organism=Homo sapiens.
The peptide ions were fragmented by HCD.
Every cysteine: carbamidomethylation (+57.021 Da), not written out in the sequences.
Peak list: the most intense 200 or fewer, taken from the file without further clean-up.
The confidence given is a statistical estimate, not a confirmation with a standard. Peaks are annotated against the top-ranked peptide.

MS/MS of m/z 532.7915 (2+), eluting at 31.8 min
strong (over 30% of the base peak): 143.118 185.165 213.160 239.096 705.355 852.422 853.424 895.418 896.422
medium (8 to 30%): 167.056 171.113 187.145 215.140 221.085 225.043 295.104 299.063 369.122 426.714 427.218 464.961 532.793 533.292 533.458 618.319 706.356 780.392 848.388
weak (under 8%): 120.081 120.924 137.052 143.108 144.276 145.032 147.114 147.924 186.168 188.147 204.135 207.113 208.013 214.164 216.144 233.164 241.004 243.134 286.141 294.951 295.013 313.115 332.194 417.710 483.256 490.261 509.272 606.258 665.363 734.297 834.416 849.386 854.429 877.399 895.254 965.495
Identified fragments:
y1 147.114
y2 204.135
y3 332.194
y5 490.261
y6 618.319
y7 705.355
y8 852.422
y8++ 426.714
y9 965.495
y9++ 483.256
b2 213.160
y8-H2O 834.416
y8-H2O++ 417.710
a2 185.165
prec++ 532.793
immonium F 120.081
a2 isotope 186.168
b2 isotope 214.164
y8++ isotope 427.218
prec++ isotope 533.292
y7 isotope 706.356
y8 isotope 853.424
y8 2nd isotope 854.429
Match: VLFSQSAQGK
Estimated probability: 0.99
Modified residues: none
Precursor mass error: +2.1 ppm
Explained intensity: 47%
Source protein: C-type lectin domain family 3 member A (CLEC3A, O75596)
Position in protein: 168-177
Measured neutral mass: 1063.568 Da
Order taken from the database: S6-A7